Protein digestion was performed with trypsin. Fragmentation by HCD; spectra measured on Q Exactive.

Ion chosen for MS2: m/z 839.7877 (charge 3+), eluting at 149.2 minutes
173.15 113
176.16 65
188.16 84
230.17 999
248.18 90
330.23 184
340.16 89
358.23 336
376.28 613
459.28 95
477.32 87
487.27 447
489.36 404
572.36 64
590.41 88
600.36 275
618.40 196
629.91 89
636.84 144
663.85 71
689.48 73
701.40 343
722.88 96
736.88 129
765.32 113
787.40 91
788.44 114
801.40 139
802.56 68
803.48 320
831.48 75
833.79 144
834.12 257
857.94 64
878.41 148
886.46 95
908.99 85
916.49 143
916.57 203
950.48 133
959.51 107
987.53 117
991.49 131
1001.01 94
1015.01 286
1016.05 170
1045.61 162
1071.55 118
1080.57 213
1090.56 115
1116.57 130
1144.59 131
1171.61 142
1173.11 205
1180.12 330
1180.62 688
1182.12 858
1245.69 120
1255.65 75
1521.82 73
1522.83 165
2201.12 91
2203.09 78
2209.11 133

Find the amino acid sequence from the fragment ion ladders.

The precursor ion at m/z 839.7877 carries charge 3+, so its neutral mass is 2516.341 Da.

Starting from water plus a proton (19.018), the y series reads from the C-terminus:
y1 376.28: +357.26 = K(+229.16)
y2 489.36: +113.08 = L/I
y3 618.40: +129.04 = E
y5 803.48: +185.08 = a gap consistent with A + N, or G + Q
y6 916.57: +113.09 = L/I
y7 1045.61: +129.04 = E
y9 1245.69: +200.08 = a gap consistent with A + E
Step from the last y ion to MH+: 1271.66 = residues not identified by this step

The b ions, taken from the N-terminus, build up from a proton (1.007):
b1 358.23: +357.22 = Q with the terminal +229.16
b2 487.27: +129.04 = E
b3 600.36: +113.09 = L/I
b4 701.40: +101.04 = T
b5 788.44: +87.04 = S
b6 916.49: +128.05 = Q
b7 987.53: +71.04 = A
b8 1116.57: +129.04 = E

Joining the ladders at b 1116.57 and y 1245.69: 156.10 = R

Partial sequence: [TMT6plex]-QELTSQAER<gap 200.08>EL<gap 185.08>ELK[TMT6plex]. I and L are not distinguished.

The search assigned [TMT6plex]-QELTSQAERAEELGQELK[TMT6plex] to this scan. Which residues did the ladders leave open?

The gap of 200.08 is AE, calculated 200.080.
The gap of 185.08 is GQ, calculated 185.080.
The peptide's calculated mass is 2516.349 Da.

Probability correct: 0.99
Peak labels:
- 230.17: intact tag
- 376.28: y1
- 487.27: b2
- 489.36: y2
- 701.40: b4
- 358.23: b1
- 803.48: y5
- 1015.01: b16^2
- 600.36: b3
- 834.12: precursor-NH3^3
- 1080.57: y17^2
- 916.57: y6
- 618.40: y3
- 330.23: a1
- 1016.05: y16^2
- 1045.61: y7
- 636.84: b9^2
- 833.79: precursor-H2O^3
- 916.49: b6
- 801.40: b12^2
- 950.48: b15^2
- 1116.57: b8
- 736.88: b11^2
- 1245.69: y9
- 1071.55: b17^2
- 987.53: b7
- 788.44: b5
- 959.51: y15^2
- 459.28: a2
- 886.46: b14^2
- 908.99: y14^2
- 1255.65: b9-NH3
- 663.85: b10-NH3^2
- 572.36: a3
- 857.94: b13^2
Likely interfering peptide: [TMT6plex]-C[Carbamidomethyl]C[Carbamidomethyl]SGAIIVLTK[TMT6plex] (2+, m/z 840.48): y2 477.32, y3 590.41, y4 689.48, b5 765.32, y5 802.56, b6 878.41, b7 991.49, b8 1090.56